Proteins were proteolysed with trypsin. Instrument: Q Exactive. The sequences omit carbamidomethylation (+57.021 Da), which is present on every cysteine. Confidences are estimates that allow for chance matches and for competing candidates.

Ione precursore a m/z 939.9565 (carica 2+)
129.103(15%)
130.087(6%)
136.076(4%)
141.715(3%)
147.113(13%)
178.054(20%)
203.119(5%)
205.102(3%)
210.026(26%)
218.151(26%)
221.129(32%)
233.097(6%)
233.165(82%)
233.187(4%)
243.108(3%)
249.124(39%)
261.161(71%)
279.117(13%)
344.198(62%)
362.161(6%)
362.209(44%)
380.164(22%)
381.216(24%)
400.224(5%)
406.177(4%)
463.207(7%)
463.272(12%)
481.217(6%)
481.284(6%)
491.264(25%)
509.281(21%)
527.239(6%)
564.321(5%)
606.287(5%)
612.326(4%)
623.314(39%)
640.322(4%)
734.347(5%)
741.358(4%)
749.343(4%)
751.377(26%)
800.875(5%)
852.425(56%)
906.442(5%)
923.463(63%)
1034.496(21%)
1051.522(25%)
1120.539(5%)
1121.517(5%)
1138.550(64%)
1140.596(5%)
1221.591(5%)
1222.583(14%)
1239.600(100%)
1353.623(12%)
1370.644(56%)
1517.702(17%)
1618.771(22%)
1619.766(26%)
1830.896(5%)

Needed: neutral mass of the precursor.
By the relation M = (m/z − 1.00728) × 2, M is 1877.898 Da.

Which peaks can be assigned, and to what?
129.103: y1-H2O
130.087: y1-NH3
136.076: imm(Y)
147.113: y1
205.102: internal MT-CO
218.151: y2
221.129: internal TF-CO
233.097: internal MT
233.165: a2
243.108: internal QN
249.124: internal TF
261.161: b2
279.117: internal FM
344.198: b3-H2O
362.209: b3
380.164: internal TFM
381.216: y3
406.177: internal NQY
481.217: internal TFMT
481.284: a4
491.264: b4-H2O
509.281: b4
606.287: y5-NH3
612.326: a5
623.314: y5
640.322: b5
734.347: y6-NH3
741.358: b6
751.377: y6
800.875: y14-H2O++
852.425: y7
906.442: y8-NH3
923.463: y8
1034.496: y9-NH3
1051.522: y9
1120.539: y10-H2O
1121.517: y10-NH3
1138.550: y10
1221.591: y11-H2O
1222.583: y11-NH3
1239.600: y11
1353.623: b12-NH3
1370.644: b12
1517.702: y13
1618.771: y14
1619.766: y14 isotope

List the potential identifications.
#1 FITFMTSQATQNQYAK (0.99)

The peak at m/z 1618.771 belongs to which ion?
Ion: y14. m/z: 1618.771. Corresponds to the last 14 residues (TFMTSQATQNQYAK), charge 1+.

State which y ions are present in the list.
y1, y2, y3, y5, y6, y7, y8, y9, y10, y11, y13 and y14.

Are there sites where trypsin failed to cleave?
There are none.